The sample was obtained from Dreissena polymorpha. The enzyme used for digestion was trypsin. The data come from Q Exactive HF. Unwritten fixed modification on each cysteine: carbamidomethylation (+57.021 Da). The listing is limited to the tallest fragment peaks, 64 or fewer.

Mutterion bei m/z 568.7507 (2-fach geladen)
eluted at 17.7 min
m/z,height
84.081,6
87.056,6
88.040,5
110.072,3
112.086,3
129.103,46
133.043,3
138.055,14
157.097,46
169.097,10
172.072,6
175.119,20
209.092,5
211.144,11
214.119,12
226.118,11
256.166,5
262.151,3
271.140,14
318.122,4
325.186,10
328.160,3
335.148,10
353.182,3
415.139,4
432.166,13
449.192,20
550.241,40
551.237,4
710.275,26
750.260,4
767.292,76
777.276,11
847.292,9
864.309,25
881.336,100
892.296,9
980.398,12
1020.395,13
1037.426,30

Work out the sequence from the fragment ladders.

Converting the precursor at m/z 568.7507 (2+) to neutral mass gives 1135.487 Da.

Here is the y series, read from the C-terminus and starting from water plus a proton (19.018):
y1 175.119: +156.101 = R
y2 335.148: +160.029 = C(+57.02)
y3 449.192: +114.044 = N
y4 550.241: +101.049 = T
y5 710.275: +160.034 = C(+57.02)
y6 767.292: +57.017 = G
y7 881.336: +114.044 = N
y8 980.398: +99.062 = V
y9 1037.426: +57.028 = G
What remains between the final y ion and the whole peptide (MH+)? 99.07 = V

b-ion ladder, read starting at the N-terminus, from a single proton (1.007):
b(n) 157.097: +156.090 = a gap (could be R, or G + V, in either order)
b(n) 256.166: +99.069 = V

Assigned peptide VGVNGCTNCR, theoretical mass 1135.486 Da.

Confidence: 99%
Annotated peaks:
- 175.119: y1
- 335.148: y2
- 449.192: y3
- 550.241: y4
- 710.275: y5
- 767.292: y6
- 881.336: y7
- 980.398: y8
- 1037.426: y9
- 157.097: b2
- 256.166: b3
- 318.122: y2-NH3
- 432.166: y3-NH3
- 750.260: y6-NH3
- 864.309: y7-NH3
- 1020.395: y9-NH3
- 353.182: b4-NH3
- 129.103: a2
- 172.072: NG internal
- 214.119: VN internal
- 271.140: GVN internal
- 328.160: GVNG internal
- 87.056: N immonium
- 112.086: R-NH3 immonium
- 133.043: C(cam) immonium